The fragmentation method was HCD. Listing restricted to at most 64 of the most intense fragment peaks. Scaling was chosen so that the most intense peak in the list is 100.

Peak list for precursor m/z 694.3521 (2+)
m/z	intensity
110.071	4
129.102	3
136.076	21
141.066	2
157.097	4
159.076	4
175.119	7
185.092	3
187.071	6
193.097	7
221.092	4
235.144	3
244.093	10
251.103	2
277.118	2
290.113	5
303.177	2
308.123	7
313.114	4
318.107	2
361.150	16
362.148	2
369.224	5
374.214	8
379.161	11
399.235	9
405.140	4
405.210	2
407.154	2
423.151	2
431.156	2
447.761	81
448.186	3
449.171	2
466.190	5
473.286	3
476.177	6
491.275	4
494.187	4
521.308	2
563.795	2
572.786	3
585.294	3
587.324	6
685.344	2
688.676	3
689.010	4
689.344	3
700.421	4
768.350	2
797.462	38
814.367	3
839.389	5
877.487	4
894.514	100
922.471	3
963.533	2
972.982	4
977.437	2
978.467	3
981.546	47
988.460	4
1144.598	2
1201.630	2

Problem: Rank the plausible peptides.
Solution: ADGYSPPLNVAQR, probability 99%

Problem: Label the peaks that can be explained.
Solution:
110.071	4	none
129.102	3	none
136.076	21	imm Y
141.066	2	none
157.097	4	internal SP-CO
159.076	4	a2
175.119	7	y1
185.092	3	internal SP
187.071	6	b2
193.097	7	internal GY-CO
221.092	4	internal GY
235.144	3	none
244.093	10	b3
251.103	2	internal YS
277.118	2	none
290.113	5	internal GYS-H2O
303.177	2	y2
308.123	7	internal GYS
313.114	4	none
318.107	2	none
361.150	16	none
362.148	2	none
369.224	5	none
374.214	8	y3
379.161	11	a4
399.235	9	y7 2+
405.140	4	none
405.210	2	none
407.154	2	b4
423.151	2	internal DGYS
431.156	2	none
447.761	81	y8 2+
448.186	3	none
449.171	2	none
466.190	5	a5
473.286	3	y4
476.177	6	b5-H2O
491.275	4	y9 2+
494.187	4	b5
521.308	2	internal PPLNV
563.795	2	none
572.786	3	none
585.294	3	none
587.324	6	y5
685.344	2	parent-H2O 2+
688.676	3	none
689.010	4	none
689.344	3	none
700.421	4	none
768.350	2	none
797.462	38	y7
814.367	3	none
839.389	5	none
877.487	4	y8-NH3
894.514	100	y8
922.471	3	none
963.533	2	y9-H2O
972.982	4	none
977.437	2	none
978.467	3	none
981.546	47	y9
988.460	4	none
1144.598	2	y10
1201.630	2	y11

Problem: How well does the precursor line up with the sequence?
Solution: With a calculated m/z of 694.3519, the error comes to +0.3 ppm.

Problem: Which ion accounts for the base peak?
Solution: The peak at m/z 894.514 is assigned to y8, which represents the last 8 residues (PPLNVAQR), charge 1+.